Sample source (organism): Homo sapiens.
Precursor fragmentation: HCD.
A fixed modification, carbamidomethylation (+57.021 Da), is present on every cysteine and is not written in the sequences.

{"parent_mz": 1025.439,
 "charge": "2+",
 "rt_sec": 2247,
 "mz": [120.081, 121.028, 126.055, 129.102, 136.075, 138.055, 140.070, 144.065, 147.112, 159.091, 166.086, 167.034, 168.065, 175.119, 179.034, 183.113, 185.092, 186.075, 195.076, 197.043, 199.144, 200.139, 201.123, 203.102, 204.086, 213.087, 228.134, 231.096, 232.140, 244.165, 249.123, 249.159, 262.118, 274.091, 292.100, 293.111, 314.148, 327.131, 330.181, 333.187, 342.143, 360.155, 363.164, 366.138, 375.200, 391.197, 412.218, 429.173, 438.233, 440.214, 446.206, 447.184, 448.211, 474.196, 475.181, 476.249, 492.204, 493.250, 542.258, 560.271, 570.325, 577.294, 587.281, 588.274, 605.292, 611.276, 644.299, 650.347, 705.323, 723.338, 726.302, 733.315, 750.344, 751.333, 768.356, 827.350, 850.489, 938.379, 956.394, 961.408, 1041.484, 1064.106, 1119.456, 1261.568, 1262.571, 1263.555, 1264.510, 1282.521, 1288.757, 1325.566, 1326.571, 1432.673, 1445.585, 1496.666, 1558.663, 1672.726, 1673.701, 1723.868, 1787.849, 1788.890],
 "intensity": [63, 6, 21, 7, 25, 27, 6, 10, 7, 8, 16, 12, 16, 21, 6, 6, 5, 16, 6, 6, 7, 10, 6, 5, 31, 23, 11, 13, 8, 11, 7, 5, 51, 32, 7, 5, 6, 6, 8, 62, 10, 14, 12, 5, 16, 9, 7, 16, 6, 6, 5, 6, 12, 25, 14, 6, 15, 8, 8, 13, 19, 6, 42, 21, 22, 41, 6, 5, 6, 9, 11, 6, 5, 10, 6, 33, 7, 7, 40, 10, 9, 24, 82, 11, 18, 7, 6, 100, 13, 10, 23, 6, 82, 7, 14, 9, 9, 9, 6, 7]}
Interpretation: ETFNLYYYETDYDTGR
Probability: 0.99
Monoisotopic mass: 2048.8640 Da
Protein match: Ephrin type-A receptor 7 (EPHA7, Q15375)
Location: 121-136
Taxon: Homo sapiens
Observed mass: 2048.863 Da
Residues the ladder does not order: E1-T2, F3-N4
Peak labels:
imm F	120.081
imm Y	136.075
y1	175.119
NL-CO internal	200.139
a2	203.102
b2-H2O	213.087
NL internal	228.134
b2	231.096
y2	232.140
TF internal	249.123
FN internal	262.118
YE internal	293.111
YY internal	327.131
y3	333.187
b3-H2O	360.155
TFN internal	363.164
FNL internal	375.200
NLY internal	391.197
LYY internal	440.214
y4	448.211
b4-H2O	474.196
b4-NH3	475.181
TFNL internal	476.249
b4	492.204
a5	577.294
b5-H2O	587.281
b5	605.292
y5	611.276
y6	726.302
b6-H2O	750.344
b6-NH3	751.333
b6	768.356
y7	827.350
y8-H2O	938.379
y8	956.394
y9	1119.456
y10-H2O	1264.510
y10	1282.521
y11	1445.585
y12	1558.663